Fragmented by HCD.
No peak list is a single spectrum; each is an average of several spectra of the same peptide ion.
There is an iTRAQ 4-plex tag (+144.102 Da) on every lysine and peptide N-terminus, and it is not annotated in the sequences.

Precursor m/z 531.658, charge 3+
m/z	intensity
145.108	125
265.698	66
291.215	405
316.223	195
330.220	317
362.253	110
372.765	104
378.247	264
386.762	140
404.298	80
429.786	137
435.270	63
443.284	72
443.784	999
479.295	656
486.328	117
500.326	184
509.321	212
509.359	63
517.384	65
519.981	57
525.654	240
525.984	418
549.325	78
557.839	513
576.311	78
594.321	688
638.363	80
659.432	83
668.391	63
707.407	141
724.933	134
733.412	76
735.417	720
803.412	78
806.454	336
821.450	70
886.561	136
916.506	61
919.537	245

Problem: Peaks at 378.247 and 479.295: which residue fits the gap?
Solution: The difference is 101.048, which corresponds to threonine (T), residue mass 101.048.

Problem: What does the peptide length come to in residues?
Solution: It contains 10 residues.

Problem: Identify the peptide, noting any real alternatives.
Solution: {"LKELNIDTSK": "99%"}

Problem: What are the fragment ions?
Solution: cleaved tag = 145.108 | b(2)++ = 265.698 | y(1) = 291.215 | b(3)++ = 330.220 | y(2) = 378.247 | b(4)++ = 386.762 | b(5)-NH3++ = 435.270 | b(5)++ = 443.784 | y(3) = 479.295 | b(6)++ = 500.326 | p-H2O+++ = 525.654 | p-NH3+++ = 525.984 | b(7)-NH3++ = 549.325 | b(7)++ = 557.839 | y(4)-H2O = 576.311 | y(4) = 594.321 | b(3) = 659.432 | y(9)++ = 668.391 | y(5) = 707.407 | y(6) = 821.450 | b(5) = 886.561

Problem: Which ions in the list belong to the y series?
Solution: y1, y2, y3, y4, y5, y6 and y9.

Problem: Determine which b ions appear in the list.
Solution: b2, b3, b4, b5, b6 and b7.